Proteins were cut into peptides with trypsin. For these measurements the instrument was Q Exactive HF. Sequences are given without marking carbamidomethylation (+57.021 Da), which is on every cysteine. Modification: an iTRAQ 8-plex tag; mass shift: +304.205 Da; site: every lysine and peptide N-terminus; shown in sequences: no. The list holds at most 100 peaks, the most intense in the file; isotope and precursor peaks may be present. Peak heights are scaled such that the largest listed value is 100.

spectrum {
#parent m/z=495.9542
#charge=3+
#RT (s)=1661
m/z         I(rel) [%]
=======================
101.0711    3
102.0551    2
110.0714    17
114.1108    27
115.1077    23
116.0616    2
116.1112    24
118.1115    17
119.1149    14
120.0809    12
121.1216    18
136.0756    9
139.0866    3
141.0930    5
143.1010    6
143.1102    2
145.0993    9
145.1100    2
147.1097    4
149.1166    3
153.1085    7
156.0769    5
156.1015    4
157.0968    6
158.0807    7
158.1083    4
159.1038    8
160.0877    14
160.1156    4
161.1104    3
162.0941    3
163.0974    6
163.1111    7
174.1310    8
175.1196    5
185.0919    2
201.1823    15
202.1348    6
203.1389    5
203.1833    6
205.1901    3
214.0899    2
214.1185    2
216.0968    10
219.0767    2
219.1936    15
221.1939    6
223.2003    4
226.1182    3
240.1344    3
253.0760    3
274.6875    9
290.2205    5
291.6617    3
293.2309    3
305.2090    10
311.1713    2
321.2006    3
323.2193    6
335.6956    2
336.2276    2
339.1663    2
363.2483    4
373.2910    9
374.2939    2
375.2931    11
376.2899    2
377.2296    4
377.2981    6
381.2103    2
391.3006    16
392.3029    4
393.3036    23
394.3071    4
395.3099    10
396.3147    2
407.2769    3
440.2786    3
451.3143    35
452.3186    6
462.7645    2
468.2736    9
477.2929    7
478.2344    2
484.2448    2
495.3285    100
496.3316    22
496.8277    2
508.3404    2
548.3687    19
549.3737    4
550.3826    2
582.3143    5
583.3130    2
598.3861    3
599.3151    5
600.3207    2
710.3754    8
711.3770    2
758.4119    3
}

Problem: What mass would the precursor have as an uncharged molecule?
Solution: 1484.841 Da, found by subtracting 1.00728 from the m/z and multiplying the difference by 3.

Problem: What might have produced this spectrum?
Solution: YNQIDPK
Assignment confidence: fairly high, 90%
Close rivals: none close

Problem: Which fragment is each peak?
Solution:
451.31	y1
548.37	y2
274.69	y2++
468.27	b1
582.31	b2
710.38	b3
440.28	a1
101.07	Imm-Q
136.08	Imm-Y
305.21	tag ion
114.11	tag reporter
115.11	tag reporter
116.11	tag reporter
118.11	tag reporter
119.11	tag reporter
121.12	tag reporter
452.32	y1 isotope
549.37	y2 isotope
583.31	b2 isotope
711.38	b3 isotope

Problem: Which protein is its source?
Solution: Broad-complex protein isoform 4 (C7M84_019208, A0A3R7NP21), residues 208 to 214.

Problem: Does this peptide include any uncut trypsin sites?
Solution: No, none.